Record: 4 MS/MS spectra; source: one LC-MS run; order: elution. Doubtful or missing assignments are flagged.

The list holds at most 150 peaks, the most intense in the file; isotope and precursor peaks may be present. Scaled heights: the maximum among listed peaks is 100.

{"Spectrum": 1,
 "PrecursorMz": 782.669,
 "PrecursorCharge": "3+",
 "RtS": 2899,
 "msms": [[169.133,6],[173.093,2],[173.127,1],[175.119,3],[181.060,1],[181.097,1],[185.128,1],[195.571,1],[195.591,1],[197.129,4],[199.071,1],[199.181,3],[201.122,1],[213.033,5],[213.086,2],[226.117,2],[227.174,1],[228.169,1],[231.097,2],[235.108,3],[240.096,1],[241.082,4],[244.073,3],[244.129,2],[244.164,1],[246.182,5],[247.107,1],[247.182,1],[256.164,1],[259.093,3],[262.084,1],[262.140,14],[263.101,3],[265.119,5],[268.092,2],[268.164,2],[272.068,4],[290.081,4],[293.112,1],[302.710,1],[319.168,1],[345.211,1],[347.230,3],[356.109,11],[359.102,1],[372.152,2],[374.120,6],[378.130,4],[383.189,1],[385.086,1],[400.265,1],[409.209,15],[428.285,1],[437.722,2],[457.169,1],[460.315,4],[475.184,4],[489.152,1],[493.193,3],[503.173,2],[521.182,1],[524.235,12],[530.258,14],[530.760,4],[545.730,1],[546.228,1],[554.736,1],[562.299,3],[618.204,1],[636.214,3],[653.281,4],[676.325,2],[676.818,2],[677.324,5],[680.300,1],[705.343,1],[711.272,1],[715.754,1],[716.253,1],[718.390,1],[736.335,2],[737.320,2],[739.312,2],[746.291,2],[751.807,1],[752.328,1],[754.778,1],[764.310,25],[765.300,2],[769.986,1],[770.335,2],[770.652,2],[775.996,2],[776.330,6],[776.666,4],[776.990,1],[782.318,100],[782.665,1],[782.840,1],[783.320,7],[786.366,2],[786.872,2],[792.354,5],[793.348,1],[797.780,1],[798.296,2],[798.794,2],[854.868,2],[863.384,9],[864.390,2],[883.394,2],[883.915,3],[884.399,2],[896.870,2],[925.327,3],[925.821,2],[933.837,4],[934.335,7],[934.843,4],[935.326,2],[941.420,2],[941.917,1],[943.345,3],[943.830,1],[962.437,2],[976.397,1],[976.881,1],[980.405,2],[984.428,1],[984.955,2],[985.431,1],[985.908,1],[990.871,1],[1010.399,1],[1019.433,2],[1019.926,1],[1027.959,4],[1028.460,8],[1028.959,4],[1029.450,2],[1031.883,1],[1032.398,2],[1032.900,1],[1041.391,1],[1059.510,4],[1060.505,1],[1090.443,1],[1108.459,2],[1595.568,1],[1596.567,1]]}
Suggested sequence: EC[Carbamidomethyl]SSDGHTERC[Carbamidomethyl]EYTGDLTVK picked at isotope +2
Conf.: likely
Peak identities:
- y2-H2O, 228.169
- y2, 246.182
- y2 isotope, 247.182
- a2, 262.084
- b2-H2O, 272.068
- b2, 290.081
- y3, 347.230
- b3-H2O, 359.102
- y4, 460.315
- b12-H2O++, 715.754
- b12-H2O++ isotope, 716.253
- precursor-H2O+++, 775.996
- precursor-NH3+++, 776.330
- precursor-NH3+++ isotope, 776.666
- y13++, 786.366
- y13++ isotope, 786.872
- b13-NH3++, 797.780
- b16-H2O++, 933.837
- b16-NH3++, 934.335
- b16-NH3++ isotope, 934.843
- b17-NH3++, 990.871
- y18++, 1027.959
- y18++ isotope, 1028.460
- y18++ 2nd isotope, 1028.959
- b18-NH3++, 1041.391
- b19-H2O++, 1090.443

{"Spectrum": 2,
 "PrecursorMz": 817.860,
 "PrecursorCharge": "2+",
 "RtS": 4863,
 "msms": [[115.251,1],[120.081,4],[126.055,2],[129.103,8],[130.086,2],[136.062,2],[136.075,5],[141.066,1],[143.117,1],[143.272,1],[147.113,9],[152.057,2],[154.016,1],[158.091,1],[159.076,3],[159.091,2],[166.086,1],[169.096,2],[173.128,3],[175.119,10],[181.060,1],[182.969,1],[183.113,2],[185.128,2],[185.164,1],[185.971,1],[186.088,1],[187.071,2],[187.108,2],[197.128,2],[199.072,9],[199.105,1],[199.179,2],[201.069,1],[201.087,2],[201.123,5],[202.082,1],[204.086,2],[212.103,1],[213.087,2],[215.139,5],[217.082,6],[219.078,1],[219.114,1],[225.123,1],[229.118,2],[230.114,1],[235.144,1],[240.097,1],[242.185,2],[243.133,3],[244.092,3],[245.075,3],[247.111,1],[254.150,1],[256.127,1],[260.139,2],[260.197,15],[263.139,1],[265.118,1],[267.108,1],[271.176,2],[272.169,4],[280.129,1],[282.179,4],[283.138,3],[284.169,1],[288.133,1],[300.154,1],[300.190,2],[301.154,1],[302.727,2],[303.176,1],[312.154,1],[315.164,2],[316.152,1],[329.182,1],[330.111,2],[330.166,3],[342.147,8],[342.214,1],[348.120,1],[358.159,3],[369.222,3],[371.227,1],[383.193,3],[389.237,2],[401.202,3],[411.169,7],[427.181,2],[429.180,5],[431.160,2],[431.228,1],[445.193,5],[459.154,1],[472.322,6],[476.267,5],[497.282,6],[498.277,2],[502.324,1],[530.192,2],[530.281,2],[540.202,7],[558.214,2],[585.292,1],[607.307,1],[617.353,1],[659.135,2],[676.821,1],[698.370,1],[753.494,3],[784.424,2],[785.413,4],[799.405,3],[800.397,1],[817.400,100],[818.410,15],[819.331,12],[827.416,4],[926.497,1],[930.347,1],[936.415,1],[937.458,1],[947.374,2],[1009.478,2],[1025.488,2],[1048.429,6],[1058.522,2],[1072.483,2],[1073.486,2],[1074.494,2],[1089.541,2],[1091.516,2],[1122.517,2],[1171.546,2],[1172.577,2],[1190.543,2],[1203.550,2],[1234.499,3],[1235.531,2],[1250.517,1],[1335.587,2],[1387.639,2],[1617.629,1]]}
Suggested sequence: ADITWTQ[Deamidated]PEC[Carbamidomethyl]EQR
Conf.: likely
Peak identities:
- y1-NH3, 158.091
- a2, 159.076
- Imm-W, 159.091
- y1, 175.119
- b2, 187.071
- b3, 300.154
- y2, 303.176
- b4-H2O, 383.193
- b4, 401.202
- y7-NH3, 930.347
- y7, 947.374
- y8, 1048.429
- y9, 1234.499
- y10, 1335.587

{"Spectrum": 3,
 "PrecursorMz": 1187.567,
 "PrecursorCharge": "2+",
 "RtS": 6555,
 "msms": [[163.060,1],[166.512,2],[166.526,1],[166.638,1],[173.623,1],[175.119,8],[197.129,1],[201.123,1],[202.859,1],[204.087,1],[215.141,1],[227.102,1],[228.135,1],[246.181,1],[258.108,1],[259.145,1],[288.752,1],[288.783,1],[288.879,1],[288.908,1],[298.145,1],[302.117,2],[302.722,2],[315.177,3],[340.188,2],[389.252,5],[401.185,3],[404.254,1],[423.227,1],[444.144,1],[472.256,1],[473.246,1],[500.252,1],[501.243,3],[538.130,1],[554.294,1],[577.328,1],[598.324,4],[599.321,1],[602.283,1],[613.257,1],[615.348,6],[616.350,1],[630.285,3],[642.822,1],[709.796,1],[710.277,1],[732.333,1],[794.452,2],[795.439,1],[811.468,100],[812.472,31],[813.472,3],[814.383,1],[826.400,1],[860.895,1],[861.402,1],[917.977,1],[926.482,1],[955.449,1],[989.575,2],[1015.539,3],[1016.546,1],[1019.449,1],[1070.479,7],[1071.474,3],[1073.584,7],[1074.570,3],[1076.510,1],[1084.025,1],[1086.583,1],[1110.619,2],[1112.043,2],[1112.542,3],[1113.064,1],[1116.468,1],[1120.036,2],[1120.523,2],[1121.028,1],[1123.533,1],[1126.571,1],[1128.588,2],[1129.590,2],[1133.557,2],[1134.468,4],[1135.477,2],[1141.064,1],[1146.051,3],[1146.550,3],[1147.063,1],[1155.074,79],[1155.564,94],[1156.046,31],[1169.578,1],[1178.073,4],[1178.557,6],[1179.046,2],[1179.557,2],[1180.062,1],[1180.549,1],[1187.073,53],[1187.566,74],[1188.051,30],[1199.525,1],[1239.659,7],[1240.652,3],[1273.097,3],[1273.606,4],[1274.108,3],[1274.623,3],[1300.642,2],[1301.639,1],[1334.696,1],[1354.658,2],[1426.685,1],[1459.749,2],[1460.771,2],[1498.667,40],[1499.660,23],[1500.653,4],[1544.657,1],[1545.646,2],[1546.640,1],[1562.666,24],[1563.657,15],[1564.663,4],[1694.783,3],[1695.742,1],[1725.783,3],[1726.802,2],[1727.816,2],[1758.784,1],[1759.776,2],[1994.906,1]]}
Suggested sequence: SARGEELM[Oxidation]EDELADPVPEITR picked at isotope +1
Conf.: confident
Peak identities:
- y1, 175.119
- int(PV), 197.129
- int(IT), 215.141
- int(PE), 227.102
- b3, 315.177
- int(PEI), 340.188
- y3, 389.252
- int(PVPE), 423.227
- a5, 473.246
- b5, 501.243
- y5-NH3, 598.324
- y5-NH3 isotope, 599.321
- b6-NH3, 613.257
- y5, 615.348
- y5 isotope, 616.350
- b6, 630.285
- y7, 811.468
- y7 isotope, 812.472
- y7 2nd isotope, 813.472
- b9-CH4SO, 955.449
- b9, 1019.449
- b10-CH4SO, 1070.479
- b10-CH4SO isotope, 1071.474
- y10, 1110.619
- b10-H2O, 1116.468
- b10, 1134.468
- b10 isotope, 1135.477
- precursor-CH4SO++, 1155.074
- precursor-H2O++, 1178.073
- precursor-NH3++, 1178.557
- precursor++, 1187.073
- precursor++ isotope, 1187.566
- b11-CH4SO, 1199.525
- y11, 1239.659
- y11 isotope, 1240.652
- b14-CH4SO, 1498.667
- b14-CH4SO isotope, 1499.660
- b14-CH4SO 2nd isotope, 1500.653
- b14-H2O, 1544.657
- b14-NH3, 1545.646
- b14-NH3 isotope, 1546.640
- b14, 1562.666
- b14 isotope, 1563.657
- b14 2nd isotope, 1564.663
- b16-CH4SO, 1694.783
- b16, 1758.784
- b16 isotope, 1759.776

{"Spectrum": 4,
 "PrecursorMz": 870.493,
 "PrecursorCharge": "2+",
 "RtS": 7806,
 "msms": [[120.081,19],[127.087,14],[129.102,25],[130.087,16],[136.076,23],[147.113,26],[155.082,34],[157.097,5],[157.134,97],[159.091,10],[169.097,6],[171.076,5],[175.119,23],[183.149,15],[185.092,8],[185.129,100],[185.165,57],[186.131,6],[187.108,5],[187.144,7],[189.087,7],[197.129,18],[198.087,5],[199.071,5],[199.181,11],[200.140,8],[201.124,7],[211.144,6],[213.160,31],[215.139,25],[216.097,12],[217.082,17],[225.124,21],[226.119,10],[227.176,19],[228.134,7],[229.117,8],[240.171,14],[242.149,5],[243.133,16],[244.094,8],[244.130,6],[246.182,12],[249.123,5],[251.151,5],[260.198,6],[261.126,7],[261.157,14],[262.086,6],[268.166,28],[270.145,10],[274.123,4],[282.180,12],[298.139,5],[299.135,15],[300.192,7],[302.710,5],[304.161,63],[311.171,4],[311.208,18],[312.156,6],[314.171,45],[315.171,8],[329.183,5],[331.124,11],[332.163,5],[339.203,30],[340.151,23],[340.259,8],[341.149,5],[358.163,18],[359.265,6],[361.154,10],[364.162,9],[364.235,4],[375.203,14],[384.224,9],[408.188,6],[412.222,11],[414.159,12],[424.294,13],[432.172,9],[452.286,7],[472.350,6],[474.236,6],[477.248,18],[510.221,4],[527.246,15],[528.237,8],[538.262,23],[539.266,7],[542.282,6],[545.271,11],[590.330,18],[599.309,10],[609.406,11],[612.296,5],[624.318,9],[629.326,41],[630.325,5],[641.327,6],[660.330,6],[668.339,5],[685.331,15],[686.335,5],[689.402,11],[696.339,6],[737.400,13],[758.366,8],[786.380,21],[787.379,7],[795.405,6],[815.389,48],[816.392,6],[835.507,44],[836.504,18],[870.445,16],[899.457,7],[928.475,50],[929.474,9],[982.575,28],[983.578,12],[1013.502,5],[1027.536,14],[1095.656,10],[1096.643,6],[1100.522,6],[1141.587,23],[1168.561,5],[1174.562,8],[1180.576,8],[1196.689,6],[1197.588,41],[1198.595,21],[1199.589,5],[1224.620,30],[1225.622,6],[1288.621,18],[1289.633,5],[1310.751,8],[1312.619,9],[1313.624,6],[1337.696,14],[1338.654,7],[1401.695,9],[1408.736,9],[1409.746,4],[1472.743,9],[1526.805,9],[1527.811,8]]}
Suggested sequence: LVSENTLFPEHLIVK picked at isotope +1
Conf.: confident
Peak identities:
- Imm-F, 120.081
- y1-H2O, 129.102
- y1-NH3, 130.087
- y1, 147.113
- a2, 185.165
- b2, 213.160
- y2, 246.182
- b3-H2O, 282.180
- b3, 300.192
- y3, 359.265
- y4, 472.350
- y5, 609.406
- y7, 835.507
- y7 isotope, 836.504
- y8, 982.575
- y8 isotope, 983.578
- y9, 1095.656
- y11, 1310.751

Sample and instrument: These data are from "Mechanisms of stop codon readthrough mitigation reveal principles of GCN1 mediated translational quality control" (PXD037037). The study's record names Caenorhabditis elegans and Homo sapiens. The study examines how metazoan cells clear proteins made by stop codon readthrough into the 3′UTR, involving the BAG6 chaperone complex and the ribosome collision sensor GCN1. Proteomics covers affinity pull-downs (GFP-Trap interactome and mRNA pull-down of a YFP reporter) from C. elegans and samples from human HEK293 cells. Protein digestion was performed with trypsin. Fragmentation was carried out by HCD, with Q Exactive HF as the instrument.